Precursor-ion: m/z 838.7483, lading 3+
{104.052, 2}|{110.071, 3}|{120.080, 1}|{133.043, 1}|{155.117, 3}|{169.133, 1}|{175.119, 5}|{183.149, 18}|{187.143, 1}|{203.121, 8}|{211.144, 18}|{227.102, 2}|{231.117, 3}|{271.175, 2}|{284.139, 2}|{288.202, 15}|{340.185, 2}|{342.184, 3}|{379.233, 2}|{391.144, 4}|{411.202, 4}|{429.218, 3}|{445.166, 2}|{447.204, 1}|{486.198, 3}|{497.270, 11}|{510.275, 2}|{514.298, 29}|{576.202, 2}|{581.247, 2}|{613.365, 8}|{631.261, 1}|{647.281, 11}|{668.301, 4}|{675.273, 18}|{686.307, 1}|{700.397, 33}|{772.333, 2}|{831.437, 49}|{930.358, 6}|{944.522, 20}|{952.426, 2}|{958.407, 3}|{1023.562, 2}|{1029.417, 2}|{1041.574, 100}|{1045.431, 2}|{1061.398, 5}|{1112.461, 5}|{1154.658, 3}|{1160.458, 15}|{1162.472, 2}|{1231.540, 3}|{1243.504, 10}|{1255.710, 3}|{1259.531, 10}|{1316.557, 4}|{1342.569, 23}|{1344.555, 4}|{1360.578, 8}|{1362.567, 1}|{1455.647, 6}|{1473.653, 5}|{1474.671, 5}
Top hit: VMC[Carbamidomethyl]FHPWSDVTLPLMSVPEIR (prob. 99%)
Modified residues: carbamidomethylation on C3 | Elemental formula: C114H176N28O30S3 | Precursor error: -1.5 ppm | Matched intensity: 87% | Bond coverage: 17 of 20 | Precursor neutral mass: 2513.223 Da
Assignments:
| m/z | ion |
|---|---|
| 104.052 | imm. M |
| 110.071 | imm. H |
| 120.080 | imm. F |
| 133.043 | imm. C(cam) |
| 175.119 | y1 |
| 183.149 | int. LP-CO |
| 203.121 | a2 |
| 211.144 | int. LP |
| 227.102 | int. PE |
| 231.117 | b2 |
| 271.175 | y2-NH3 |
| 284.139 | int. PW |
| 288.202 | y2 |
| 340.185 | int. PEI |
| 342.184 | int. PLM |
| 391.144 | b3 |
| 429.218 | int. PLMS |
| 445.166 | int. C[Carbamidomethyl]FH |
| 486.198 | int. PWSD |
| 497.270 | y4-NH3 |
| 514.298 | y4 |
| 576.202 | int. MC[Carbamidomethyl]FH |
| 613.365 | y5 |
| 647.281 | a5 |
| 675.273 | b5 |
| 700.397 | y6 |
| 772.333 | b6 |
| 831.437 | y7 |
| 944.522 | y8 |
| 958.407 | b7 |
| 1023.562 | y9-H2O |
| 1041.574 | y9 |
| 1045.431 | b8 |
| 1154.658 | y10 |
| 1160.458 | b9 |
| 1231.540 | a10 |
| 1255.710 | y11 |
| 1259.531 | b10 |
| 1342.569 | b11-H2O |
| 1360.578 | b11 |
| 1455.647 | b12-H2O |
| 1473.653 | b12 |

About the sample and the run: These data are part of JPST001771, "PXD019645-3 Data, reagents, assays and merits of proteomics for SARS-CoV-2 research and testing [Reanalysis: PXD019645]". Conditions of this sample: material: cells. Enzymatic digestion was performed using trypsin. MS used: Orbitrap Fusion Lumos.